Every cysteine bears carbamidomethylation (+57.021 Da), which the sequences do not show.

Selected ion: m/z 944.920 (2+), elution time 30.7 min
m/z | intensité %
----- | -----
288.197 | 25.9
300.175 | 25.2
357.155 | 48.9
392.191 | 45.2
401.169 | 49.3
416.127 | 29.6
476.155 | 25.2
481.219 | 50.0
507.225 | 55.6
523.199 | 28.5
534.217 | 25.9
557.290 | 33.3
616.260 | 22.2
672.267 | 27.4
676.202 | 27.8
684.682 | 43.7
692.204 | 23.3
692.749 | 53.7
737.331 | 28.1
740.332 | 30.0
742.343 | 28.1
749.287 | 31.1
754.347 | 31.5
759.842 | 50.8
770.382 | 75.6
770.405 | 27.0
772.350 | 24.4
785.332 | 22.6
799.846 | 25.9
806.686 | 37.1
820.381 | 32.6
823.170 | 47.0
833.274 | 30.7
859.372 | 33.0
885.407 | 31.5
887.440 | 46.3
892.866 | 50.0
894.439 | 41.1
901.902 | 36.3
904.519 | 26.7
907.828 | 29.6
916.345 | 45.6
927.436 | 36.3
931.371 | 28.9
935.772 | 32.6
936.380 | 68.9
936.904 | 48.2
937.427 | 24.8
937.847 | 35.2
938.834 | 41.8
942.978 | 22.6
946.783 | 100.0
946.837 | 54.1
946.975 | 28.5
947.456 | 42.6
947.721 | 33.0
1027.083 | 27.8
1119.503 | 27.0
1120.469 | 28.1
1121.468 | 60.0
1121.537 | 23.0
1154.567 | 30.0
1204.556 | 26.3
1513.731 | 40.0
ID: PGESHYVSFDGSNHSIR 0.50
Precursor neutral mass: 1887.825 Da
Peaks accounted for:
770.382	y(7)
859.372	y(15)-17(2+)
885.407	y(8)
1119.503	y(10)
288.197	y(2)

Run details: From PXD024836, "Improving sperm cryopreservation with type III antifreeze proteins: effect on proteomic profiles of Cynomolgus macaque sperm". The sample: organism: Macaca fascicularis; material: sperm. The proteins were cleaved with trypsin. Data were collected on timsTOF Pro.